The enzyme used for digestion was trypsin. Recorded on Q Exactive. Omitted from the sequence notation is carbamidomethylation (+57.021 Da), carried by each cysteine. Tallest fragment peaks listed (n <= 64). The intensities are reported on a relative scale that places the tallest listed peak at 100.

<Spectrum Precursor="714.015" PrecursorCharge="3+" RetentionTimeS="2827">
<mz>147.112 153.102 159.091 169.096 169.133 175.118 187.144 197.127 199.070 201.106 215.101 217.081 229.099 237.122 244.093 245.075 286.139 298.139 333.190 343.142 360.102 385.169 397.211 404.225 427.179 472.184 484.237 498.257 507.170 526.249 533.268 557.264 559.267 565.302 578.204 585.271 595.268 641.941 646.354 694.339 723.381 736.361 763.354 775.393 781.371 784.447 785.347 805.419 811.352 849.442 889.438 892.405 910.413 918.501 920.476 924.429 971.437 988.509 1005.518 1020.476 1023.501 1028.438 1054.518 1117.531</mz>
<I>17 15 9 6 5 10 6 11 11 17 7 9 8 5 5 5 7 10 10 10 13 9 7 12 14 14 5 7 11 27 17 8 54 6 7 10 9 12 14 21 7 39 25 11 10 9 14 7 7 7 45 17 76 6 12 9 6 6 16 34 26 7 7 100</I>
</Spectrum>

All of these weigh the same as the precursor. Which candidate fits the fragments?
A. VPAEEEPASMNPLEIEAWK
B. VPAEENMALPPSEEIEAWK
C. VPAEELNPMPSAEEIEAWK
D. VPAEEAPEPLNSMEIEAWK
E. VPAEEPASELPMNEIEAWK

Candidate E: VPAEEPASELPMNEIEAWK.

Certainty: 0.99
Fragment annotation:
y1 147.112
Imm-W 159.091
internal-PA 169.096
a2 169.133
b2 197.127
internal-SE-H2O 199.070
internal-PM-CO 201.106
internal-SE 217.081
internal-PM 229.099
internal-NE 244.093
internal-PAE 298.139
y2 333.190
internal-PMN 343.142
internal-EPAS 385.169
b4 397.211
y3 404.225
internal-PAEE 427.179
internal-PMNE 472.184
a5 498.257
b5 526.249
y4 533.268
y9^2+ 559.267
internal-PMNEI 585.271
internal-PAEEPA 595.268
y5 646.354
b7 694.339
b8-H2O 763.354
y6 775.393
b8 781.371
y7 889.438
b9-H2O 892.405
b9 910.413
y8 1020.476
b10 1023.501
y9 1117.531